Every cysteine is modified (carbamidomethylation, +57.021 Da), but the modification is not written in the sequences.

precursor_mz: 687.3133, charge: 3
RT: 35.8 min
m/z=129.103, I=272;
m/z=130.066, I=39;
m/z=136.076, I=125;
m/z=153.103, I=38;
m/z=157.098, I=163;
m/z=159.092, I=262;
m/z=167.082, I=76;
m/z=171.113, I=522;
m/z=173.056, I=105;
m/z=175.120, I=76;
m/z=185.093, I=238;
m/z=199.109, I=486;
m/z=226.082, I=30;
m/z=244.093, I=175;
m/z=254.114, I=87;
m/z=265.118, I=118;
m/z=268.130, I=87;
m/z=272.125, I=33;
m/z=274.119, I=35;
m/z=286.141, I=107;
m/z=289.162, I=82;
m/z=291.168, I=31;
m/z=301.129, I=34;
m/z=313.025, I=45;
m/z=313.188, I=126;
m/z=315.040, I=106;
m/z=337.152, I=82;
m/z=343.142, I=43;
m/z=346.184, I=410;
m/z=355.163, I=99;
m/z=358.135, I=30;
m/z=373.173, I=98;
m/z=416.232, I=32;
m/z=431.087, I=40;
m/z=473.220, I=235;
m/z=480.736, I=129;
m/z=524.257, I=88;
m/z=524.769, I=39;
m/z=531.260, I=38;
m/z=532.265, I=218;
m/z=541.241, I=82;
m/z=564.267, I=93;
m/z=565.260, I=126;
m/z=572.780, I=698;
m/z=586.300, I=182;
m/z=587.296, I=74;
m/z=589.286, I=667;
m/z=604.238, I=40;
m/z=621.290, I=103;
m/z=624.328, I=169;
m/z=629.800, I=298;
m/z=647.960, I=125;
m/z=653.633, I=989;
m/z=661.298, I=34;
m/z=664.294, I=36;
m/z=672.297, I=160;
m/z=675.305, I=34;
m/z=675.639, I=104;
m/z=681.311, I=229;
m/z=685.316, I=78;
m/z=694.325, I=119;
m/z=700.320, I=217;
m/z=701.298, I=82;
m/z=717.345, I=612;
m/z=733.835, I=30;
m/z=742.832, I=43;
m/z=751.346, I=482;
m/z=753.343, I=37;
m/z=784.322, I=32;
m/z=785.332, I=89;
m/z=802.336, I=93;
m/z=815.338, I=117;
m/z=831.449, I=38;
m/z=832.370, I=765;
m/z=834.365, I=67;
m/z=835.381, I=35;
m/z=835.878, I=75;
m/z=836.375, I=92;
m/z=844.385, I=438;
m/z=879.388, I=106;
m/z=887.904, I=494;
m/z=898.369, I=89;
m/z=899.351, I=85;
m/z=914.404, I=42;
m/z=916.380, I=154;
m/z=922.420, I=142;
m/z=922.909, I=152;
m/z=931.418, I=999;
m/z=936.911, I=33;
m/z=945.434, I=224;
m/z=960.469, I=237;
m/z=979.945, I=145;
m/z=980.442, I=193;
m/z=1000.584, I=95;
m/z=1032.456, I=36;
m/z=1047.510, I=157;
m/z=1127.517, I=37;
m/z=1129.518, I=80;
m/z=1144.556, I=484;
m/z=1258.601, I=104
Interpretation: TPSSWNENPSKDQGWGGGR
Chance of being right: 99%
Chemical formula: C87H126N28O31 | Calculated monoisotopic mass: 2058.9144 Da | Mass error: +1.8 ppm | Explained intensity: 81% | From protein: Trinucleotide repeat-containing gene 6B protein (TNRC6B, Q9UPQ9) | Protein positions: 718-736 | Measured neutral mass: 2058.918 Da | Order taken from the database: none
Ion assignments:
157.098  internal PS-CO
159.092  immonium W
167.082  internal PS-H2O
171.113  a2
175.120  y1
185.093  internal PS
199.109  b2
226.082  internal NE-H2O
244.093  internal NE
254.114  internal PSS-H2O
268.130  b3-H2O
272.125  internal PSS
274.119  internal SW
286.141  b3
289.162  y3
301.129  internal WN
313.188  internal PSK
346.184  y4
355.163  b4-H2O
358.135  internal NEN
373.173  b4
480.736  y9 2+
524.257  y10 2+
532.265  y5
541.241  b5-H2O
564.267  y11-NH3 2+
572.780  y11 2+
589.286  y6
621.290  y12-NH3 2+
629.800  y12 2+
653.633  y18 3+
672.297  b12 2+
681.311  p-H2O 3+
685.316  y13-H2O 2+
694.325  y13 2+
700.320  y7-NH3
717.345  y7
742.832  y14-NH3 2+
751.346  y14 2+
784.322  b7-H2O
802.336  b7
832.370  y8
835.381  y15-H2O 2+
835.878  y15-NH3 2+
836.375  y15-NH3 2+ M+1
844.385  y15 2+
879.388  y16-NH3 2+
887.904  y16 2+
898.369  b8-H2O
899.351  b8-NH3
916.380  b8
922.420  y17-H2O 2+
922.909  y17-NH3 2+
931.418  y17 2+
960.469  y9
979.945  y18 2+
980.442  y18 2+ M+1
1047.510  y10
1127.517  y11-NH3
1144.556  y11
1258.601  y12

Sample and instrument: Biological source: Homo sapiens. Proteolysis was carried out with trypsin. Fragmentation method: HCD.